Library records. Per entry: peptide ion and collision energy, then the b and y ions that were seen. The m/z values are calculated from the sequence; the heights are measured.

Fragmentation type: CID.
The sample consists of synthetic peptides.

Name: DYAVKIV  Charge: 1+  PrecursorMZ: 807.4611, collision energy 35
279.098 = 11 [b2]
350.135 = 32 [b3]
359.265 = 11 [y3]
449.203 = 36 [b4]
458.334 = 3 [y4]
529.371 = 2 [y5]
577.298 = 13 [b5]
690.382 = 100 [b6]
692.434 = 9 [y6]

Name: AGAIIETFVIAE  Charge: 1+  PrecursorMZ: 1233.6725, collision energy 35
555.314 = 2 [b6]
656.361 = 4 [b7]
679.366 = 1 [y6]
803.430 = 18 [b8]
902.498 = 85 [b9]
921.493 = 3 [y8]
1015.582 = 100 [b10]
1086.619 = 72 [b11]

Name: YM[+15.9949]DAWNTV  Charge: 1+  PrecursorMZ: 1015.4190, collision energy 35
311.106 = 2 [b2]
426.133 = 12 [b3]
497.170 = 31 [b4]
519.256 = 14 [y4]
590.293 = 2 [y5]
683.249 = 87 [b5]
705.320 = 6 [y6]
797.292 = 73 [b6]
852.356 = 5 [y7]
898.340 = 100 [b7]